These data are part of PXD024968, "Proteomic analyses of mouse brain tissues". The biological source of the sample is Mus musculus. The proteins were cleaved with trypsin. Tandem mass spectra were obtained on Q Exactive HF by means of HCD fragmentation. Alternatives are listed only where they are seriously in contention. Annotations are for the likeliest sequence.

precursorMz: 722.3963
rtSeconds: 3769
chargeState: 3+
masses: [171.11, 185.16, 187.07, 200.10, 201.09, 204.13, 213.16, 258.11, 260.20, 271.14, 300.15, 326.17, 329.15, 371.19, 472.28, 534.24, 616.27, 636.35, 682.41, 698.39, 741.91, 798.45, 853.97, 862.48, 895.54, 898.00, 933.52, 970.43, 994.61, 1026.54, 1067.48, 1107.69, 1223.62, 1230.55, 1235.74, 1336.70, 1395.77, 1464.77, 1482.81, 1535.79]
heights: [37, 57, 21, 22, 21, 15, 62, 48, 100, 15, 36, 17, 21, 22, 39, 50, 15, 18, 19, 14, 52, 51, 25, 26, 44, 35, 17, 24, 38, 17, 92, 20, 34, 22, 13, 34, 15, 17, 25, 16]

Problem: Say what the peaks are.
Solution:
  260.20 y2
  472.28 y4
  682.41 y6
  895.54 y8
  994.61 y9
  1107.69 y10
  1235.74 y11
  1395.77 y12
  698.39 y12++
  1482.81 y13
  741.91 y13++
  798.45 y14++
  862.48 y15++
  898.00 y16++
  933.52 y17++
  1026.54 y19++
  171.11 b2
  300.15 b3
  371.19 b4
  853.97 y15-NH3++
  185.16 internal IV-CO
  187.07 internal GE
  200.10 internal AQ
  201.09 internal EA
  213.16 internal IV
  258.11 internal GEA
  271.14 internal AAQ
  326.17 internal LPD
  329.15 internal GEAA

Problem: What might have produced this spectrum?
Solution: LGEAAQLSC(cam)QIVGRPLPDIK
ID confidence: confident, 99%
Not ruled out: nothing close

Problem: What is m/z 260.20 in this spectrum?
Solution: At m/z 260.20: y2, corresponding to the last 2 residues (IK), charge 1+.

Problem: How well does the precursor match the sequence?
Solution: A theoretical m/z of 722.3964 puts the error at -0.2 ppm.

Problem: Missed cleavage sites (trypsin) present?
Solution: None present.